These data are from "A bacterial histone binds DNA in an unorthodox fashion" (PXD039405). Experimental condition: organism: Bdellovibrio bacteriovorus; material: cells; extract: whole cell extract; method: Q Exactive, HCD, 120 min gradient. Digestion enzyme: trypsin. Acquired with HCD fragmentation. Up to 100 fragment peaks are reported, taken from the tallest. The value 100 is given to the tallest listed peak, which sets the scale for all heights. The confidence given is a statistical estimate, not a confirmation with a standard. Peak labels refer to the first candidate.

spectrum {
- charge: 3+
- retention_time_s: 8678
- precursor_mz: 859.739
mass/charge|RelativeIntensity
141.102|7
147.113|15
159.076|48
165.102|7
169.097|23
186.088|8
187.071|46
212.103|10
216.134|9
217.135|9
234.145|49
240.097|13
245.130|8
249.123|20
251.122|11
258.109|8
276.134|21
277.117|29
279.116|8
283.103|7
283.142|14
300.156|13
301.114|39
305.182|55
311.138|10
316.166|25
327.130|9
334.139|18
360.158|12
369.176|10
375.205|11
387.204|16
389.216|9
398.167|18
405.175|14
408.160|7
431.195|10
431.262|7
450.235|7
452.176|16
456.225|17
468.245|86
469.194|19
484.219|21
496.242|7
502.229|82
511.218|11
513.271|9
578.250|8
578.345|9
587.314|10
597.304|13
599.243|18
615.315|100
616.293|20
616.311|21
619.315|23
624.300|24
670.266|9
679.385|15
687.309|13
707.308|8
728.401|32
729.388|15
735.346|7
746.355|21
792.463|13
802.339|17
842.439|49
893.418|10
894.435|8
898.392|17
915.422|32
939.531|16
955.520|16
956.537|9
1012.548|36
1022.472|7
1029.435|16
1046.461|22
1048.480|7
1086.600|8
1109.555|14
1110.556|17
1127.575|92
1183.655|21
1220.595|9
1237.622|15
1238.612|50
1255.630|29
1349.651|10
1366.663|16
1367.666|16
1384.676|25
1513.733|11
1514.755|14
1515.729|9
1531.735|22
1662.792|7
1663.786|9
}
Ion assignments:
147.11	y1 +K
234.15	y2 +S
305.18	y3 +A
468.25	y4 +Y
615.32	y5 +F
728.40	y6 +L
842.44	y7 +N
955.52	y8 +L
1012.55	y9 +G
1127.58	y10 +N[+0.9840]
1255.63	y11 +Q
1384.68	y12 +E
1531.74	y13 +F
1662.79	y14 +M
187.07	b2 +DA
301.11	b3 +N
398.17	b4 +P
687.31	b7 +AFA
802.34	b8 +D
915.42	b9 +L
1046.46	b10 +M
216.13	y2-H2O
450.24	y4-H2O
597.30	y5-H2O
1109.56	y10-H2O
1110.56	y10-NH3
1237.62	y11-H2O
1238.61	y11-NH3
619.32	y11-H2O++
1366.66	y12-H2O
1513.73	y13-H2O
283.10	b3-H2O
452.18	b5-NH3
599.24	b6-NH3
898.39	b9-NH3
1029.44	b10-NH3
159.08	a2
141.10	PA-CO internal
169.10	PA internal
186.09	AN internal
212.10	NP internal
217.14	LM-CO internal
240.10	EQ-H2O internal
245.13	LM internal
249.12	FE-CO internal
251.12	MF-CO internal
258.11	EQ internal
277.12	FE internal
279.12	MF internal
283.14	ANP internal
300.16	ADL internal
311.14	FY internal
316.17	PAF internal
334.14	FAD internal
360.16	DLM internal
375.21	NLF internal
387.20	PAFA internal
405.18	FEQ internal
408.16	MFE internal
431.20	ADLM internal
502.23	PAFAD internal
1367.67	y12-H2O M+1
1663.79	y14 M+1
Top candidate: DANPAFADLMFEQN[+0.9840]GLNLFYASK
Match probability: 99%
Could also be: none close
Modifications: deamidation on N14
Elemental formula: C117H169N27O37S
Monoisotopic mass: 2576.1893 Da
Share of listed intensity explained: 77%
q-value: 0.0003
Protein: Major outer membrane protein (Bd0427, Q6MQN4)
Location: 102-124
Neutral mass: 2576.195 Da